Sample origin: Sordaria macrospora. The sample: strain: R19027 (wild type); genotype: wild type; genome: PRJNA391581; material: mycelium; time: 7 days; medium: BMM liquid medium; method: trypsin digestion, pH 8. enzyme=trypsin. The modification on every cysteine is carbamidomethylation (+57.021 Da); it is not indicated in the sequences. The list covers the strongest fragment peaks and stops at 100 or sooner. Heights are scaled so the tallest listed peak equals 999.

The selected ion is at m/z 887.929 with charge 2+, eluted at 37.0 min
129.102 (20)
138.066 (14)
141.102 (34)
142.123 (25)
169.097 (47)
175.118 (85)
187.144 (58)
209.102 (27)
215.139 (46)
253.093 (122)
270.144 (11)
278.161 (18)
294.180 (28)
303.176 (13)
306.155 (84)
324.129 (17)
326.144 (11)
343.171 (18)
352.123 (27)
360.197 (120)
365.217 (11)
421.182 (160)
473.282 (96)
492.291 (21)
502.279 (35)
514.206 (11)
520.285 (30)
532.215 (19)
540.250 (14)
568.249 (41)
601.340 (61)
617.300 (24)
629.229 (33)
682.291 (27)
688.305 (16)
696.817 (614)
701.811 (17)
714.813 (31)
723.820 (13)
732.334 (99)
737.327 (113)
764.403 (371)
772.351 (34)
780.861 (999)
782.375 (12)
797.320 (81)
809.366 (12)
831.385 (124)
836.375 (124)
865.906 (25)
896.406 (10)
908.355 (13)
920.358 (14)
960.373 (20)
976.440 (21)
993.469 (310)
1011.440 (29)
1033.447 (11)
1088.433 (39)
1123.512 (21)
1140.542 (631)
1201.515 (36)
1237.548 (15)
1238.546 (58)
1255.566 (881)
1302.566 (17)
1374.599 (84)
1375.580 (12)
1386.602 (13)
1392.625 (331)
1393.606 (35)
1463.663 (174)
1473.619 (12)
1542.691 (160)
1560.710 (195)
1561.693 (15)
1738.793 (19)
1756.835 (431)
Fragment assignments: 141.102 (internal PA-CO) | 169.097 (internal PA) | 175.118 (y1) | 187.144 (a2) | 209.102 (internal AH) | 215.139 (b2) | 253.093 (internal HD) | 270.144 (internal TPA) | 294.180 (b3-H2O) | 303.176 (y2) | 306.155 (internal PAH) | 324.129 (internal AHD) | 343.171 (y3-NH3) | 360.197 (y3) | 365.217 (b4-H2O) | 421.182 (internal PAHD) | 473.282 (y4) | 492.291 (a5) | 502.279 (b5-H2O) | 514.206 (internal HDFN) | 520.285 (b5) | 568.249 (internal PAHDF) | 601.340 (y5) | 617.300 (b6-H2O) | 682.291 (internal PAHDFN) | 688.305 (y11-NH3 2+) | 696.817 (y11 2+) | 723.820 (y12-NH3 2+) | 732.334 (y12 2+) | 764.403 (y6) | 772.351 (y13-NH3 2+) | 780.861 (y13 2+) | 782.375 (b7) | 831.385 (y14 2+) | 976.440 (y8-NH3) | 993.469 (y8) | 1011.440 (b9) | 1123.512 (y9-NH3) | 1140.542 (y9) | 1237.548 (y10-H2O) | 1238.546 (y10-NH3) | 1255.566 (y10) | 1302.566 (b11) | 1392.625 (y11) | 1463.663 (y12) | 1542.691 (y13-H2O) | 1560.710 (y13)
Top candidate: LTPAHDFNDYQLGQR [very strong]
Mods: none | Monoisotopic mass: 1773.8434 Da | Backbone bonds with an ion: 13 of 14 | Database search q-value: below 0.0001 | Observed mass: 1773.843 Da | Residues whose order the peaks leave open: N8-D9